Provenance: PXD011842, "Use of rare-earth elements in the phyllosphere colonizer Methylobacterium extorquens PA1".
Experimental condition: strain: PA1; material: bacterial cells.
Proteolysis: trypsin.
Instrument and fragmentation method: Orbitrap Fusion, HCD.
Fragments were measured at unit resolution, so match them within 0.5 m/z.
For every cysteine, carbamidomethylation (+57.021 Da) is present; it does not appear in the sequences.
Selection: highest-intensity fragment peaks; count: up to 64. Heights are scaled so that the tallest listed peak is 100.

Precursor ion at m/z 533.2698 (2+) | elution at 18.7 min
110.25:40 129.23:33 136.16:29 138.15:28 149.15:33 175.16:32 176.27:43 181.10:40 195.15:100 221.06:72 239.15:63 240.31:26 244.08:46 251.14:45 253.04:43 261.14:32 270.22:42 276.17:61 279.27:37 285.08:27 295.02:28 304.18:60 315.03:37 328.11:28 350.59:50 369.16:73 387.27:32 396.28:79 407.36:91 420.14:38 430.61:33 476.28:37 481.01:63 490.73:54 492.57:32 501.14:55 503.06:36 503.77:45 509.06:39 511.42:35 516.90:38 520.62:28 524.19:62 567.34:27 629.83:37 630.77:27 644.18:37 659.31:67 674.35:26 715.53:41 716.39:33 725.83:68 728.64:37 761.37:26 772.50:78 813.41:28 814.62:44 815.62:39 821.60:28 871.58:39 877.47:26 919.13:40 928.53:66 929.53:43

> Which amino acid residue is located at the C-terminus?
R, that is, arginine.

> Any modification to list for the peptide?
No, none to report.

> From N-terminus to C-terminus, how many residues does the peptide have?
9 residues in total.

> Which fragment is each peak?
175.16 -> y1; 304.18 -> y2; 659.31 -> y5; 772.50 -> y6; 871.58 -> y7; 928.53 -> y8; 195.15 -> b2; 407.36 -> b4; 276.17 -> b3-H2O; 524.19 -> p-H2O++; 929.53 -> y8 M+1

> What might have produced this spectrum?
HGVLPEEER (99%)

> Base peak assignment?
m/z 195.15 is assigned as b2, that is, the first 2 residues (HG), charge 1+.

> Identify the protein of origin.
7,8-dihydroneopterin aldolase (folB, A0A2N9ATU1), residues 20 to 28 (shared; other genes: 1).